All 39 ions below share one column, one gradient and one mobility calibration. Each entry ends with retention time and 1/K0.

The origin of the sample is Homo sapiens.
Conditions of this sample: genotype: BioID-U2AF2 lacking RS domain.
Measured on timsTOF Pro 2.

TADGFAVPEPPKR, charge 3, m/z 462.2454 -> 1/K0 0.828, RT 48.7 min
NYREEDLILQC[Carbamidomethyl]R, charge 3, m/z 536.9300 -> 1/K0 0.852, RT 54.2 min
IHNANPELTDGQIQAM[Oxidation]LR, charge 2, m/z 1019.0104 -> 1/K0 1.186, RT 55.8 min
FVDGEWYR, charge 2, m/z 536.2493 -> 1/K0 0.892, RT 57.0 min
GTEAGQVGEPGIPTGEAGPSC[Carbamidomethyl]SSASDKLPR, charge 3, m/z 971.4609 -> 1/K0 1.024, RT 56.7 min
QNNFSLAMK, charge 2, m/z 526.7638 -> 1/K0 0.903, RT 51.3 min
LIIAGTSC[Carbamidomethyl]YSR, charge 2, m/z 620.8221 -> 1/K0 0.966, RT 51.6 min
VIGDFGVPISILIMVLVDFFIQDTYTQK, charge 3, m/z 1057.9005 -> 1/K0 1.264, RT 108.0 min
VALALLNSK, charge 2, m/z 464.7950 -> 1/K0 0.838, RT 60.4 min
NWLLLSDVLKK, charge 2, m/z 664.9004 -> 1/K0 1.013, RT 83.1 min
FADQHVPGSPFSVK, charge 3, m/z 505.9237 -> 1/K0 0.811, RT 56.1 min
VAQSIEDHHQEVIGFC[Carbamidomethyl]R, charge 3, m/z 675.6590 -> 1/K0 0.934, RT 47.9 min
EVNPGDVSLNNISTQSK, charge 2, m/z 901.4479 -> 1/K0 1.111, RT 59.0 min
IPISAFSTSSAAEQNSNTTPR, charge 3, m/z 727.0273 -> 1/K0 1.004, RT 59.5 min
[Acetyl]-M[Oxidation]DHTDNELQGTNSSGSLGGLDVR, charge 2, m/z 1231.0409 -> 1/K0 1.286, RT 62.4 min
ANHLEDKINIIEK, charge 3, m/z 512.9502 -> 1/K0 0.812, RT 47.5 min
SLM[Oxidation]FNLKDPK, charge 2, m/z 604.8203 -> 1/K0 0.979, RT 51.0 min
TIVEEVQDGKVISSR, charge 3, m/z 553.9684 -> 1/K0 0.890, RT 54.7 min
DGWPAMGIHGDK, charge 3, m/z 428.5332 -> 1/K0 0.762, RT 54.0 min
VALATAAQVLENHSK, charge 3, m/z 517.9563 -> 1/K0 0.837, RT 59.9 min
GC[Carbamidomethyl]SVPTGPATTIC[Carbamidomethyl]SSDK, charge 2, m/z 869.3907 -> 1/K0 1.092, RT 48.4 min
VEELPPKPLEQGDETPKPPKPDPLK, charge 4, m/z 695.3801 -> 1/K0 1.004, RT 56.0 min
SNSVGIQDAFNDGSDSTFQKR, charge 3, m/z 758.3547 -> 1/K0 0.965, RT 58.6 min
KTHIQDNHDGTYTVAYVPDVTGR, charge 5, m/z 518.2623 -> 1/K0 0.899, RT 52.7 min
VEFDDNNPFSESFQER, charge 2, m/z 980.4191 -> 1/K0 1.160, RT 75.5 min
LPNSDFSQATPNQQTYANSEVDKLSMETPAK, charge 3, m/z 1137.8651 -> 1/K0 1.139, RT 68.5 min
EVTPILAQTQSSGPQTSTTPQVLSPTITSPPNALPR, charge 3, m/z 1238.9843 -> 1/K0 1.154, RT 85.6 min
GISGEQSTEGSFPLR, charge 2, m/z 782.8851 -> 1/K0 1.041, RT 56.7 min
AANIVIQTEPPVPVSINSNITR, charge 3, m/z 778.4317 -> 1/K0 0.935, RT 80.9 min
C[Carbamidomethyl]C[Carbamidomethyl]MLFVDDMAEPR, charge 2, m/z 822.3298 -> 1/K0 1.077, RT 75.4 min
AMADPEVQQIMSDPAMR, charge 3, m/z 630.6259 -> 1/K0 0.851, RT 73.6 min
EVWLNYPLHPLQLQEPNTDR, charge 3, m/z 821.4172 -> 1/K0 0.952, RT 83.7 min
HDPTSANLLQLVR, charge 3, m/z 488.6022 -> 1/K0 0.823, RT 67.8 min
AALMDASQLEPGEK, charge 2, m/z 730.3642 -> 1/K0 1.005, RT 58.5 min
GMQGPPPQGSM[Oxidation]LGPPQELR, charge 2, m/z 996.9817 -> 1/K0 1.165, RT 58.4 min
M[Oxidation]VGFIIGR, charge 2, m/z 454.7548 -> 1/K0 0.820, RT 59.6 min
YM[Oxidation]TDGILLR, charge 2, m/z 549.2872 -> 1/K0 0.915, RT 58.0 min
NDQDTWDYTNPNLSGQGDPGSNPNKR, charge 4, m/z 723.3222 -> 1/K0 0.984, RT 55.4 min
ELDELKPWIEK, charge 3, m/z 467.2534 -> 1/K0 0.849, RT 67.1 min